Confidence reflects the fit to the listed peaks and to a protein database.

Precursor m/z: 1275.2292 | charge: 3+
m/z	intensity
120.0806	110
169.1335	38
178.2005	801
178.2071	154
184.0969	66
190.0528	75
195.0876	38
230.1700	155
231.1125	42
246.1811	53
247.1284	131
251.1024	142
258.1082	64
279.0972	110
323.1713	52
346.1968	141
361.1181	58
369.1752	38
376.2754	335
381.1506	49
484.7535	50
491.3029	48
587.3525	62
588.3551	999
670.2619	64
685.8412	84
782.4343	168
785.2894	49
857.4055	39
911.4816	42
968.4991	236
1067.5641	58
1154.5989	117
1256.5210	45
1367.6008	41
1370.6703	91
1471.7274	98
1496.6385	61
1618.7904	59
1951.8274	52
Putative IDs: {"(ac)-M(ox)NGPVDGLC(cam)DHSLSEEGAFMFTSESVGEGHPDK(tmt)": "very likely"}
Mods: acetylation on the N-terminus, oxidation on M1, carbamidomethylation on C9 and a TMT 6/10/11-plex tag on K33 | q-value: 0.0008 | From protein: S-adenosylmethionine synthase isoform type-1 (Mat1a, Q91X83) | Precursor neutral mass: 3822.666 Da | Order taken from the database: N2-G3, P4-M20, S23-E24, G29-H30
Matched peaks: 588.36 -> y3, 376.28 -> y1, 968.50 -> y7, 782.43 -> y5, 230.17 -> cleaved tag, 1154.60 -> y9, 120.08 -> immonium F, 1471.73 -> y12, 1370.67 -> y11, 685.84 -> y11²⁺, 190.05 -> b1, 258.11 -> internal EGA, 1618.79 -> y13, 1067.56 -> y8, 361.12 -> b3, 484.75 -> y7²⁺, 381.15 -> internal GEGH, 491.30 -> y2, 911.48 -> y6, 369.18 -> internal GPVD, 195.09 -> internal GH

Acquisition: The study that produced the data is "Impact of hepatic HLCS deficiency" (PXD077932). The sample was prepared from Mus musculus. Recorded for this sample: run type: fraction series; material: liver; genotype: Hlcs floxed; time: 24 h fasted; tmt mix: eGFP-injected control and iCre-injected Hlcs liver knockout; fraction: 24. The peptides result from digestion with trypsin. Fragmentation: HCD; instrument: Orbitrap Fusion Lumos.